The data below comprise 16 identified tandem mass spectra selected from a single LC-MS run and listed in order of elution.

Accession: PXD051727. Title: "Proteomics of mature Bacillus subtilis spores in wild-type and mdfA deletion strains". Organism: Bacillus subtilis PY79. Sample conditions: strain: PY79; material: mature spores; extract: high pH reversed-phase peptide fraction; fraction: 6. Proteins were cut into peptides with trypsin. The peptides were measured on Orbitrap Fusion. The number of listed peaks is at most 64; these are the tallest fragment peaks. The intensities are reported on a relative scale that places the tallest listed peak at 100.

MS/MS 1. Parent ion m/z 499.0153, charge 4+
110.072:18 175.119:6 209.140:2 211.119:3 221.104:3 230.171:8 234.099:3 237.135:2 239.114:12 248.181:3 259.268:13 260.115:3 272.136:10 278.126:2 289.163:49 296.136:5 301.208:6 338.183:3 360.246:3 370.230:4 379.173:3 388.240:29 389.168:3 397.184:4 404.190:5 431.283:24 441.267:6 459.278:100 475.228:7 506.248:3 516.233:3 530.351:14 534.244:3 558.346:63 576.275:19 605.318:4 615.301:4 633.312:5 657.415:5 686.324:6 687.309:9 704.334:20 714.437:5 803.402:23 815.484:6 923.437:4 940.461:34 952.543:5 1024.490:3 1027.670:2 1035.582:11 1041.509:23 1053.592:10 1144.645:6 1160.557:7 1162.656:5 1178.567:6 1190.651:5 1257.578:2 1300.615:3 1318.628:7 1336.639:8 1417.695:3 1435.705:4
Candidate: (tmt)-ASAVVGTHTHVQTADNR
Confidence: 0.99
Other contenders: nothing close
Mods: a TMT 6/10/11-plex tag on the N-terminus; Elemental formula: C80[13C]4H138N27[15N]O28; Species: Bacillus subtilis; Order not fixed by the main ion series: none
Annotated peaks: b3 = 459.278; b4 = 558.346; y2 = 289.163; y8 = 940.461; b2 = 388.240; a3 = 431.283; y7 = 803.402; y9 = 1041.509; y6 = 704.334; y5 = 576.275; immonium H = 110.072; a4 = 530.351; int(TH) = 239.114; b9-H2O = 1035.582; b9 = 1053.592; y2-NH3 = 272.136; y6-NH3 = 687.309; y12 = 1336.639; intact tag = 230.171; y12-H2O = 1318.628; y4 = 475.228; y10-H2O = 1160.557; y10 = 1178.567; b1 = 301.208; y1 = 175.119; b7 = 815.484; b3-H2O = 441.267; y6-H2O = 686.324; a10 = 1162.656; b6 = 714.437; b10 = 1190.651; b5 = 657.415; int(GTH) = 296.136; b8 = 952.543; y3 = 404.190; b2-H2O = 370.230; int(GTHT) = 397.184; y8-NH3 = 923.437; y13 = 1435.705; int(TH-H2O) = 221.104; a2 = 360.246; y13-H2O = 1417.695; int(THV) = 338.183; y9-NH3 = 1024.490; int(TH-CO) = 211.119; int(HV-CO) = 209.140; int(HV) = 237.135; int(GTH-H2O) = 278.126

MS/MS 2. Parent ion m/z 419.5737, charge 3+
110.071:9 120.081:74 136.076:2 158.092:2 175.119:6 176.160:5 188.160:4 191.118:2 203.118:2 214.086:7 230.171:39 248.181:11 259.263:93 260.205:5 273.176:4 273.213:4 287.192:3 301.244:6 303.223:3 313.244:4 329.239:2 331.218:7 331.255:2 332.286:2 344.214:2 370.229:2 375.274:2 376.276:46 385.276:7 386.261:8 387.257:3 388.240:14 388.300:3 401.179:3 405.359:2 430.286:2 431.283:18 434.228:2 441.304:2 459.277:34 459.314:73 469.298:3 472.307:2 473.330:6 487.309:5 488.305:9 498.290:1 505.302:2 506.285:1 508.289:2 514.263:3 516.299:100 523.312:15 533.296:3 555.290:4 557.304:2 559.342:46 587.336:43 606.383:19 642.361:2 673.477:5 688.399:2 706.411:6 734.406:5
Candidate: (tmt)-TGAGAFM(ox)K(tmt)
Confidence: 0.99
Other contenders: nothing close
Mods: a TMT 6/10/11-plex tag on the N-terminus, oxidation on M7 and a TMT 6/10/11-plex tag on K8; Elemental formula: C50[13C]8H95N11[15N]2O15S; Species: Bacillus subtilis; Order not fixed by the main ion series: none
Annotated peaks: b4 = 516.299; immonium F = 120.081; y2-CH4SO = 459.314; y1 = 376.276; a5 = 559.342; b5 = 587.336; intact tag = 230.171; b3 = 459.277; y3-CH4SO = 606.383; a3 = 431.283; y2 = 523.312; b2 = 388.240; a4 = 488.305; b1 = 331.218; a6 = 706.411; b6 = 734.406; a1 = 303.223; y2-H2O = 505.302; b2-H2O = 370.229; y2-NH3 = 506.285; b4-H2O = 498.290

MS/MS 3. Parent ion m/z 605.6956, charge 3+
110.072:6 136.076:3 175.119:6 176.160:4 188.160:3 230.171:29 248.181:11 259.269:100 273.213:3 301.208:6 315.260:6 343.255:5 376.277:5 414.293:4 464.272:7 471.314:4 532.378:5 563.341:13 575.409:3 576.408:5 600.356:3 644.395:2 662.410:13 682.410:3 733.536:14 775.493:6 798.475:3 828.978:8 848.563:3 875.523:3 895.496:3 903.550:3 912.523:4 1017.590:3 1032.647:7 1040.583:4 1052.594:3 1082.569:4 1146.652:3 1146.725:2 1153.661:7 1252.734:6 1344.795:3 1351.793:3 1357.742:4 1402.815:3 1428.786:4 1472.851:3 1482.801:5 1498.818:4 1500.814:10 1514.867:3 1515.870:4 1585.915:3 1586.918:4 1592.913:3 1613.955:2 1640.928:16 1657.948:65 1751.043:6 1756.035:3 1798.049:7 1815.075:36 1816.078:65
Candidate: (tmt)-AYVVLQNHEK(tmt)R
Confidence: 0.99
Other contenders: nothing close
Mods: a TMT 6/10/11-plex tag on the N-terminus and a TMT 6/10/11-plex tag on K10; Elemental formula: C76[13C]8H137N21[15N]2O21; Species: Bacillus subtilis; Order not fixed by the main ion series: H8-E9
Annotated peaks: p isotope = 1816.078; p = 1815.075; intact tag = 230.171; b4 = 662.410; b3 = 563.341; y7 = 1153.661; b2 = 464.272; y8 = 1252.734; immonium H = 110.072; b1 = 301.208; y1 = 175.119; b5 = 775.493; y2 = 532.378; y10 isotope = 1515.870; y6 = 1040.583; y5 = 912.523; y10 = 1514.867; a1 = 273.213; immonium Y = 136.076; y4 = 798.475; y5-NH3 = 895.496; b6 = 903.550; y9 = 1351.793; b7 = 1017.590; b4-H2O = 644.395
Probable co-eluting peptide: (tmt)-LAGPNTPSDK(tmt)K(tmt) (3+, m/z 605.70): y1 = 376.277; b2 = 414.293; b3 = 471.314; b5 = 682.410; y2 = 733.536; y3 = 848.563; y5 = 1032.647; b9 = 1082.569; y8 = 1344.795; y10 = 1472.851

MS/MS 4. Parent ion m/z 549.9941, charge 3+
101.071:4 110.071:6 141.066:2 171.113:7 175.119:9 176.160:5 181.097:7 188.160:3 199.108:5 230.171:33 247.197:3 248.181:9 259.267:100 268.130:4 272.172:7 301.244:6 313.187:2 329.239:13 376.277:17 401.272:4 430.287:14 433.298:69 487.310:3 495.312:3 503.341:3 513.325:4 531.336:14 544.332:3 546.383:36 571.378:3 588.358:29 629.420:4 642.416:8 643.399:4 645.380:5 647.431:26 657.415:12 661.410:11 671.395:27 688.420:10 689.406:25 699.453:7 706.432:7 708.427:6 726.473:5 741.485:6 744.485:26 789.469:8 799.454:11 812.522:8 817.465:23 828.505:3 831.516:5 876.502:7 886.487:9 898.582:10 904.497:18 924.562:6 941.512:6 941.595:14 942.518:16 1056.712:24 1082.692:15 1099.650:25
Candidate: (tmt)-VTTGTQSPTLGK(tmt)
Confidence: 0.99
Other contenders: nothing close
Mods: a TMT 6/10/11-plex tag on the N-terminus and a TMT 6/10/11-plex tag on K12; Elemental formula: C66[13C]8H128N16[15N]2O23; Species: Bacillus subtilis; Order not fixed by the main ion series: none
Annotated peaks: y2 = 433.298; y3 = 546.383; intact tag = 230.171; b4 = 588.358; b5-H2O = 671.395; y5 = 744.485; y4 = 647.431; b5 = 689.406; b6 = 817.465; b7 = 904.497; y1 = 376.277; b3 = 531.336; b2 = 430.287; b1 = 329.239; a5 = 661.410; b6-H2O = 799.454; b7-H2O = 886.487; a6 = 789.469; int(LG) = 171.113; int(PT-H2O) = 181.097; a7 = 876.502; a1 = 301.244; y5-H2O = 726.473; int(PT) = 199.108; y6 = 831.516; b3-H2O = 513.325; immonium Q = 101.071; y4-H2O = 629.420; a3 = 503.341

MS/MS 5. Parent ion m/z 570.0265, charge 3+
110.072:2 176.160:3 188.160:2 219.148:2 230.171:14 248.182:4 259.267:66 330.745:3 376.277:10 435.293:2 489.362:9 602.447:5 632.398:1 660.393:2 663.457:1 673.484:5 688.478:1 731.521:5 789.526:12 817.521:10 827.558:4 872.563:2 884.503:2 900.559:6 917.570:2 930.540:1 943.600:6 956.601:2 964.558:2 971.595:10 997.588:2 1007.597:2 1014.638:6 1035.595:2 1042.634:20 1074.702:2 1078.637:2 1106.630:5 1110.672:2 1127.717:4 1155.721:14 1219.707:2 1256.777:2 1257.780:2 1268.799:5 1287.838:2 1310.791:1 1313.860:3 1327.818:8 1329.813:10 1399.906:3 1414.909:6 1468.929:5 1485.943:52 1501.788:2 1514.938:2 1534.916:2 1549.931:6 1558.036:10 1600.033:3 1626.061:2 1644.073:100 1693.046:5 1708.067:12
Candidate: (tmt)-TK(tmt)EM(ox)AAILK(tmt)
Confidence: 0.90
Other contenders: nothing close
Mods: a TMT 6/10/11-plex tag on the N-terminus, a TMT 6/10/11-plex tag on K2, oxidation on M4 and a TMT 6/10/11-plex tag on K9; Elemental formula: C68[13C]12H141N14[15N]3O20S; Species: Bacillus subtilis; Order not fixed by the main ion series: T1-K2
Annotated peaks: b6-CH4SO = 1042.634; intact tag = 230.171; b7-CH4SO = 1155.721; p = 1708.067; a3 = 789.526; b5-CH4SO = 971.595; y1 = 376.277; b3 = 817.521; y2 = 489.362; b4-CH4SO = 900.559; y3 = 602.447; b6 = 1106.630; y4 = 673.484; b8-CH4SO = 1268.799; y6-CH4SO = 827.558; y8-CH4SO = 1313.860; b7 = 1219.707; b4 = 964.558; b5 = 1035.595; a6 = 1078.637; y7-CH4SO = 956.601; a5 = 1007.597; b2 = 688.478

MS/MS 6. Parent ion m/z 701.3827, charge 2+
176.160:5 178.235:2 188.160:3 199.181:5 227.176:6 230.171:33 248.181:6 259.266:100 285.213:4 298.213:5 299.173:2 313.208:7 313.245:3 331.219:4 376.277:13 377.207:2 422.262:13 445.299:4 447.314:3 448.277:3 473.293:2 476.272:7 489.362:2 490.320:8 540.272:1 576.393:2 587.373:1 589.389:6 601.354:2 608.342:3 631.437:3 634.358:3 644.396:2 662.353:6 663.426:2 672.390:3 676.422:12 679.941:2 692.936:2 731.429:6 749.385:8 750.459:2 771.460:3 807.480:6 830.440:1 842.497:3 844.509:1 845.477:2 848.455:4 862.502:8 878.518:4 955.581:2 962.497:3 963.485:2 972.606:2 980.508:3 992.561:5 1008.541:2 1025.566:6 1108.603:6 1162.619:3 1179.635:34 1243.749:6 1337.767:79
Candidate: (tmt)-M(ox)YWSVNK(tmt)
Confidence: 0.90
Other contenders: nothing close
Mods: a TMT 6/10/11-plex tag on the N-terminus, oxidation on M1 and a TMT 6/10/11-plex tag on K7; Elemental formula: C59[13C]8H102N12[15N]2O16S; Species: Bacillus subtilis; Order not fixed by the main ion series: none
Annotated peaks: intact tag = 230.171; y1 = 376.277; y4 = 676.422; y5 = 862.502; y2 = 490.320; b4-CH4SO = 749.385; b2-CH4SO = 476.272; y6 = 1025.566; y3 = 589.389; b3-CH4SO = 662.353; b5-CH4SO = 848.455; b6-CH4SO = 962.497; b1 = 377.207; y6-NH3 = 1008.541; y5-NH3 = 845.477; y2-NH3 = 473.293; b2 = 540.272

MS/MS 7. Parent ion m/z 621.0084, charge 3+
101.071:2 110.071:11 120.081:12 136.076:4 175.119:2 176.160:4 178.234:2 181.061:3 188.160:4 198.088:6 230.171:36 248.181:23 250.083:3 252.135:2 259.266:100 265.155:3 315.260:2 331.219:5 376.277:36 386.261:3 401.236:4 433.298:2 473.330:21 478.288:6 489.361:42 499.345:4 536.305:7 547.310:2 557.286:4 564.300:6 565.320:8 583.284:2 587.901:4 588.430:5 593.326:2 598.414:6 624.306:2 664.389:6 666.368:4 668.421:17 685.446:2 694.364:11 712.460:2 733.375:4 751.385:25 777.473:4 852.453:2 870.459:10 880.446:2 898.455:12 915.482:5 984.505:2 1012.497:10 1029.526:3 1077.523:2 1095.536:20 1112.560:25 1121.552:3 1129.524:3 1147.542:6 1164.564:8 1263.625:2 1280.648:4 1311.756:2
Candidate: (tmt)-TFSEGFNM(ox)NVIK(tmt)
Confidence: 0.90
Other contenders: nothing close
Mods: a TMT 6/10/11-plex tag on the N-terminus, oxidation on M8 and a TMT 6/10/11-plex tag on K12; Elemental formula: C78[13C]8H135N17[15N]2O24S; Species: Bacillus subtilis; Order not fixed by the main ion series: M8-N9
Annotated peaks: y2 = 489.361; y1 = 376.277; intact tag = 230.171; b5 = 751.385; b8-CH4SO = 1095.536; b6 = 898.455; immonium F = 120.081; b4 = 694.364; b7 = 1012.497; a6 = 870.459; b3 = 565.320; b2 = 478.288; b1 = 331.219; y3 = 588.430; a4 = 666.368; b5-H2O = 733.375; b3-H2O = 547.310; b6-H2O = 880.446; y4-NH3 = 685.446; a7 = 984.505

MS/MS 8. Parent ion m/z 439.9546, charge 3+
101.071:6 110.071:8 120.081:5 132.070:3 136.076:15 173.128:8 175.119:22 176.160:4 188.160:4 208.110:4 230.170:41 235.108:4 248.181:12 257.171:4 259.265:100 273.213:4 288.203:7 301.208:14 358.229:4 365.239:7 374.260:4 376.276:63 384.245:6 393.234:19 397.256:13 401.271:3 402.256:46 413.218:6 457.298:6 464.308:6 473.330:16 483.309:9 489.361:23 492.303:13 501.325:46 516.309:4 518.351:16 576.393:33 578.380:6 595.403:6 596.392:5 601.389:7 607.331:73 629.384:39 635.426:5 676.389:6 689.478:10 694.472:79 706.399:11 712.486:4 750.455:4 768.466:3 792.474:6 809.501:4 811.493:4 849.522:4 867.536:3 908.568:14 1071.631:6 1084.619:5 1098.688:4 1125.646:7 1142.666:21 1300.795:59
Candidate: (tmt)-ATVQLSIK(tmt)
Confidence: 0.99
Other contenders: nothing close
Mods: a TMT 6/10/11-plex tag on the N-terminus and a TMT 6/10/11-plex tag on K8; Elemental formula: C54[13C]8H110N12[15N]2O16; Species: Bacillus subtilis; Order not fixed by the main ion series: none
Annotated peaks: y1 = 376.276; b3 = 501.325; b2 = 402.256; intact tag = 230.170; b4 = 629.384; y3 = 576.393; y2 = 489.361; a3 = 473.330; b1 = 301.208; y4 = 689.478; b3-H2O = 483.309; a4 = 601.389; b2-H2O = 384.245; immonium Q = 101.071; a1 = 273.213; b6-H2O = 811.493; a2 = 374.260

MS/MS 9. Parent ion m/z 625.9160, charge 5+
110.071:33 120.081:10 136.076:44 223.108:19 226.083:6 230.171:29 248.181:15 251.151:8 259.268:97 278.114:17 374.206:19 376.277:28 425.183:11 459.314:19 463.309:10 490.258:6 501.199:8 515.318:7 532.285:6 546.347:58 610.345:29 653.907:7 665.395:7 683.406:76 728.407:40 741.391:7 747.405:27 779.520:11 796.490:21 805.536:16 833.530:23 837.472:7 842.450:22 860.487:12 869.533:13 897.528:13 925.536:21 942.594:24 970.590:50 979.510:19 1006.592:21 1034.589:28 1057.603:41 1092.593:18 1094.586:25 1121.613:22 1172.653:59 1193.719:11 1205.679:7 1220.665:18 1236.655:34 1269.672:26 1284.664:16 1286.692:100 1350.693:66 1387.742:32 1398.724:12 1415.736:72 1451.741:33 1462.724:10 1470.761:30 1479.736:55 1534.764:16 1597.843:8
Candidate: (tmt)-M(ox)K(tmt)YHSNNEISYYNFLHSM(ox)K(tmt)
Confidence: 0.90
Other contenders: nothing close
Mods: a TMT 6/10/11-plex tag on the N-terminus, oxidation on M1, a TMT 6/10/11-plex tag on K2, oxidation on M18 and a TMT 6/10/11-plex tag on K19; Elemental formula: C132[13C]12H216N31[15N]3O39S2; Species: Bacillus subtilis; Order not fixed by the main ion series: M1-Y3, N6-I9, S10-Y11, Y12-F14, S17-M18
Annotated peaks: y4-CH4SO = 683.406; y3-CH4SO = 546.347; b4-CH4SO = 970.590; immonium Y = 136.076; y7-CH4SO = 1057.603; immonium H = 110.071; y10-CH4SO = 1470.761; intact tag = 230.171; y3 = 610.345; b4 = 1034.589; y1 = 376.277; y4 = 747.405; b3-CH4SO = 833.530; b5 = 1121.613; y5-CH4SO = 796.490; a4 = 1006.592; y2-CH4SO = 459.314; y4²⁺ = 374.206; y8-CH4SO = 1220.665; y8 = 1284.664; y10 = 1534.764; a3 = 869.533; b3 = 897.528; y5 = 860.487; immonium F = 120.081

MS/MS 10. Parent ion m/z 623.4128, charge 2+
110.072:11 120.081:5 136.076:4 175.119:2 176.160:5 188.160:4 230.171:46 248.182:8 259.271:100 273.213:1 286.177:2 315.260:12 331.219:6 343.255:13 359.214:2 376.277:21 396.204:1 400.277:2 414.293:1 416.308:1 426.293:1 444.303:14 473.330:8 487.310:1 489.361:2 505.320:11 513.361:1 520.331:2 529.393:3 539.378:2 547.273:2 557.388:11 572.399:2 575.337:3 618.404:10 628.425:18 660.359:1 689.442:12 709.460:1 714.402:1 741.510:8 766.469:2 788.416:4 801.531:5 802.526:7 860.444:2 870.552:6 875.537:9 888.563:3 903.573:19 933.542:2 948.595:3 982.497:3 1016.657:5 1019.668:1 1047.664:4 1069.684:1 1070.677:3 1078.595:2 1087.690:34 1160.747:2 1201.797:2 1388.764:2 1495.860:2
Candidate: (tmt)-ITLAIEK(tmt)
Confidence: 0.99
Other contenders: nothing close
Mods: a TMT 6/10/11-plex tag on the N-terminus and a TMT 6/10/11-plex tag on K7; Elemental formula: C52[13C]8H106N10[15N]2O15; Species: Bacillus subtilis; Order not fixed by the main ion series: none
Annotated peaks: intact tag = 230.171; y1 = 376.277; y6 = 903.573; b4 = 628.425; b2 = 444.303; b1 = 343.255; a1 = 315.260; y4 = 689.442; y2 = 505.320; b3 = 557.388; y3 = 618.404; b5 = 741.510; y5 = 802.526; b6 = 870.552; a3 = 529.393; int(TLA) = 286.177; b3-H2O = 539.378; a2 = 416.308; b2-H2O = 426.293; y2-H2O = 487.310

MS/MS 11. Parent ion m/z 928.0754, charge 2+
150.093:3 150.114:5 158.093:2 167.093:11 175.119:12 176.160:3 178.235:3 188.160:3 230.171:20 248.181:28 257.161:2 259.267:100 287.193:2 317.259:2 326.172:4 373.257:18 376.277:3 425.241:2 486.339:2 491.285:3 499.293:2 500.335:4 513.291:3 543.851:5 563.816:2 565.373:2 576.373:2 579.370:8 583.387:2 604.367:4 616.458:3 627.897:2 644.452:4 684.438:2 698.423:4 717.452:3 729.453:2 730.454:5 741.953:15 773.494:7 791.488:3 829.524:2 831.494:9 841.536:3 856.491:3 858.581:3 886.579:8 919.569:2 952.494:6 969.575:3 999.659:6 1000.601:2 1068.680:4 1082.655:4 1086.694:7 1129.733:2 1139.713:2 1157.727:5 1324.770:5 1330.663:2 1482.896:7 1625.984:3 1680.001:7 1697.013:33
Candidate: (tmt)-GK(tmt)ELLSAPLDVVR
Confidence: 0.99
Other contenders: nothing close
Mods: a TMT 6/10/11-plex tag on the N-terminus and a TMT 6/10/11-plex tag on K2; Elemental formula: C78[13C]8H149N19[15N]2O23; Species: Bacillus subtilis; Order not fixed by the main ion series: none
Annotated peaks: intact tag = 230.171; y3 = 373.257; b10²⁺ = 741.953; y1 = 175.119; b4 = 886.579; b7²⁺ = 579.370; b10 = 1482.896; b3 = 773.494; b6 = 1086.694; b5 = 999.659; b6²⁺ = 543.851; b7 = 1157.727; int(PLD) = 326.172; y10 = 1082.655; b2 = 644.452; y6 = 698.423; b6-H2O = 1068.680; a4 = 858.581; y8 = 856.491; y9 = 969.575; a2 = 616.458; b11²⁺ = 791.488; a7 = 1129.733; b9²⁺ = 684.438; int(PLDV) = 425.241; b7-H2O = 1139.713; p-NH3²⁺ = 919.569; b1 = 287.193; y2-NH3 = 257.161; y1-NH3 = 158.093; b8²⁺ = 627.897

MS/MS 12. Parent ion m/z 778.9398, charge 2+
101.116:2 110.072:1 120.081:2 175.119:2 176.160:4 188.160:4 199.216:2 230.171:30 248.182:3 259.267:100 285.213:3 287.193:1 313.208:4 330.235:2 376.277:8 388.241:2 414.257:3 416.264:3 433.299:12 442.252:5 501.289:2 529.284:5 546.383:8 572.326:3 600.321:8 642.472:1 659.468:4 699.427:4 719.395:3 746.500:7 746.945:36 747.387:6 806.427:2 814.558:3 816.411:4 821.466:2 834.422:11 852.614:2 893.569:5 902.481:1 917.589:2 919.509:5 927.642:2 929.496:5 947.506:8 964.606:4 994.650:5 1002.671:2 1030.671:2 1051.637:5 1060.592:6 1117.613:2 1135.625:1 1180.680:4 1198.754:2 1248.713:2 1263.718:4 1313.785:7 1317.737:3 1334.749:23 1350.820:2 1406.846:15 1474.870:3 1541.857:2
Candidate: (tmt)-M(ox)ESAFSLLGK(tmt)
Confidence: 0.90
Other contenders: nothing close
Mods: a TMT 6/10/11-plex tag on the N-terminus, oxidation on M1 and a TMT 6/10/11-plex tag on K10; Elemental formula: C64[13C]8H119N13[15N]2O20S; Species: Bacillus subtilis; Order not fixed by the main ion series: none
Annotated peaks: p-CH4SO²⁺ = 746.945; intact tag = 230.171; y2 = 433.299; b6-CH4SO = 834.422; y3 = 546.383; b7-CH4SO = 947.506; y1 = 376.277; b4-CH4SO = 600.321; y5 = 746.500; b8-CH4SO = 1060.592; b5-CH4SO = 747.387; b2-CH4SO = 442.252; b3-CH4SO = 529.284; y6 = 893.569; y8 = 1051.637; y4 = 659.468; y7 = 964.606; y9 = 1180.680; b9-CH4SO = 1117.613; immonium F = 120.081

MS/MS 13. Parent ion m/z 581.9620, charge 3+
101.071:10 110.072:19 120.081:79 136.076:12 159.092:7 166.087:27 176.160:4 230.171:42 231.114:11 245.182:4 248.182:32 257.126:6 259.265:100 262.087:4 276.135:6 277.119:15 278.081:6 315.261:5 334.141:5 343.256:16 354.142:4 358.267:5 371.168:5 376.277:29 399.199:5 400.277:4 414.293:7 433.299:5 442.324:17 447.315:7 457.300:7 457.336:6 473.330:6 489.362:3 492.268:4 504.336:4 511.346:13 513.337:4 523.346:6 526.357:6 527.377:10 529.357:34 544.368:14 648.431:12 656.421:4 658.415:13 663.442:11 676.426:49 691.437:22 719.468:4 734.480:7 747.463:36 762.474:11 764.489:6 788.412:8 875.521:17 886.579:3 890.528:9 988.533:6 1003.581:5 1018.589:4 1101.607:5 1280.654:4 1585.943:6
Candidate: (tmt)-LVSFAQQQM(ox)GGGQF at M+1
Confidence: 0.90
Other contenders: nothing close
Mods: a TMT 6/10/11-plex tag on the N-terminus and oxidation on M9; Elemental formula: C74[13C]4H120N19[15N]O23S; Order not fixed by the main ion series: Q8-Q13
Annotated peaks: immonium F = 120.081; b4 = 676.426; intact tag = 230.171; b5 = 747.463; b3 = 529.357; y1 = 166.087; b2 = 442.324; b6 = 875.521; b1 = 343.256; y2-NH3 = 277.119; b4-H2O = 658.415; b3-H2O = 511.346; a4 = 648.431; immonium Q = 101.071; y2-H2O = 276.135; y3-NH3 = 334.141; b7 = 1003.581; a1 = 315.261; int(M(ox)GG) = 262.087; a5 = 719.468

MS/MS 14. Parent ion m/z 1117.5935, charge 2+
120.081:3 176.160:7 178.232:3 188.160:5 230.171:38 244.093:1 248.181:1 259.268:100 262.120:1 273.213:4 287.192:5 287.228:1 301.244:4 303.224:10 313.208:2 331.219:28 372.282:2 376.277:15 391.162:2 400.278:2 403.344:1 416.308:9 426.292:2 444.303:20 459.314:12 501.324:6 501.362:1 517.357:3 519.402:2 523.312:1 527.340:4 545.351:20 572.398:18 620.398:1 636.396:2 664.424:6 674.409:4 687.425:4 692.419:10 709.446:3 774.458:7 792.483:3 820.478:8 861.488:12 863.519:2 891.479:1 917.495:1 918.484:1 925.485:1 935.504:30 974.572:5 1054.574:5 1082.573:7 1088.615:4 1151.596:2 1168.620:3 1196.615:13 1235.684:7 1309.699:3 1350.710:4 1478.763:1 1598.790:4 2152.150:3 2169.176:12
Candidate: (tmt)-TITFQDFNLSSDLM(ox)K(tmt)
Confidence: 0.99
Other contenders: nothing close
Mods: a TMT 6/10/11-plex tag on the N-terminus, oxidation on M14 and a TMT 6/10/11-plex tag on K15; Elemental formula: C94[13C]8H162N20[15N]2O31S; Species: Bacillus subtilis; Order not fixed by the main ion series: S10-D12
Annotated peaks: intact tag = 230.171; b6 = 935.504; b1 = 331.219; b3 = 545.351; b2 = 444.303; y3-CH4SO = 572.398; y1 = 376.277; b8 = 1196.615; y6-CH4SO = 861.488; y2-CH4SO = 459.314; a1 = 303.224; b4 = 692.419; a2 = 416.308; b5 = 820.478; b7 = 1082.573; y5-CH4SO = 774.458; y9-CH4SO = 1235.684; a4 = 664.424; y7-CH4SO = 974.572; a7 = 1054.574; y4-CH4SO = 687.425; b3-H2O = 527.340; y8-CH4SO = 1088.615; b4-H2O = 674.409; b12 = 1598.790; y10-CH4SO = 1350.710; a5 = 792.483; b9 = 1309.699; a3 = 517.357; a8 = 1168.620; immonium F = 120.081; b2-H2O = 426.292; y3 = 636.396; int(FQD) = 391.162; b6-H2O = 917.495; y6 = 925.485; y2 = 523.312; b6-NH3 = 918.484; y11-CH4SO = 1478.763

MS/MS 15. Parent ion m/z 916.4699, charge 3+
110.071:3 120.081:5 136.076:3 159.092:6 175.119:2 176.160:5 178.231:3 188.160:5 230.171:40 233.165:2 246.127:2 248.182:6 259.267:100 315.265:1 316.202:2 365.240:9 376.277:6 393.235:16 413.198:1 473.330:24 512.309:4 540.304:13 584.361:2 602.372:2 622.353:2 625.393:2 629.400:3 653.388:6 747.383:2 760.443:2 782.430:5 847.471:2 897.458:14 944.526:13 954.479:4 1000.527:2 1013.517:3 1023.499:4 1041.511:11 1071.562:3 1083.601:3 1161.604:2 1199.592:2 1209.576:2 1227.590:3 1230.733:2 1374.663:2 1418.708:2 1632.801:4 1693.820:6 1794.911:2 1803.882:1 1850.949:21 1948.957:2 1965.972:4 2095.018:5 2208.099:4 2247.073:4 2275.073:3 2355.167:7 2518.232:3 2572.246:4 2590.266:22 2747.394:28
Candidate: (tmt)-YFLEDGSWFC(cam)LRPSGTEPK(tmt)
Confidence: 0.99
Other contenders: nothing close
Mods: a TMT 6/10/11-plex tag on the N-terminus, carbamidomethylation on C10 and a TMT 6/10/11-plex tag on K19; Elemental formula: C121[13C]8H189N27[15N]2O35S; Species: Bacillus subtilis; Order not fixed by the main ion series: C10-R12, G15-T16
Annotated peaks: intact tag = 230.171; p = 2747.394; y2 = 473.330; y14 = 1850.949; b1 = 393.235; b5 = 897.458; y7 = 944.526; b2 = 540.304; b7 = 1041.511; a1 = 365.240; y18 = 2355.167; immonium W = 159.092; b3 = 653.388; y1 = 376.277; immonium F = 120.081; b4 = 782.430; y16 = 2095.018; a2 = 512.309; y17 = 2208.099; y15 = 1965.972; a17 = 2247.073; b7-H2O = 1023.499; b6 = 954.479; y8-NH3 = 1083.601; b8 = 1227.590; a7 = 1013.517; b17 = 2275.073; immonium Y = 136.076; y5 = 760.443; y6 = 847.471; a8 = 1199.592; a3 = 625.393; b9 = 1374.663; y3 = 602.372; y3-H2O = 584.361; b8-H2O = 1209.576; y15-NH3 = 1948.957; b12 = 1803.882

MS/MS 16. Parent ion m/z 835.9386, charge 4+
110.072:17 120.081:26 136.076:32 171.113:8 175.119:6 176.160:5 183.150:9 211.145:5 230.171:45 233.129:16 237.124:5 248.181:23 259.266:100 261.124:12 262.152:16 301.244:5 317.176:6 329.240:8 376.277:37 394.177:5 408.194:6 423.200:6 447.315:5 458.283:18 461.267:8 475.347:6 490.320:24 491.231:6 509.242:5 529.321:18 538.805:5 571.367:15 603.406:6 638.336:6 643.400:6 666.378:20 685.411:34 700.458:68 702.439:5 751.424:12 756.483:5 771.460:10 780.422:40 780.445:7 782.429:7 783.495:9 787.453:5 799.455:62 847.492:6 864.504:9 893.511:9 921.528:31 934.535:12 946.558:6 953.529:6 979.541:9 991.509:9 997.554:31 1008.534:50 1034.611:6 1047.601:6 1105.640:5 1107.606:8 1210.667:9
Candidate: (tmt)-VELNNPTPYFTELTAFYTYM(ox)PINK(tmt)
Confidence: 0.90
Other contenders: nothing close
Mods: a TMT 6/10/11-plex tag on the N-terminus, oxidation on M20 and a TMT 6/10/11-plex tag on K24; Elemental formula: C151[13C]8H236N30[15N]2O44S; Species: Bacillus subtilis; Order not fixed by the main ion series: P6-T7, P8-Y19
Annotated peaks: y4 = 700.458; b5 = 799.455; intact tag = 230.171; y1 = 376.277; b4 = 685.411; immonium Y = 136.076; b7 = 997.554; immonium F = 120.081; y2 = 490.320; b2 = 458.283; b3 = 571.367; a5 = 771.460; y5-CH4SO = 783.495; b7-H2O = 979.541; y8-CH4SO = 1210.667; b1 = 329.240; b5-NH3 = 782.429; y6-CH4SO = 946.558; y3 = 603.406; y7-CH4SO = 1047.601; int(PYF) = 408.194; y5 = 847.492; int(TPYF) = 509.242; a1 = 301.244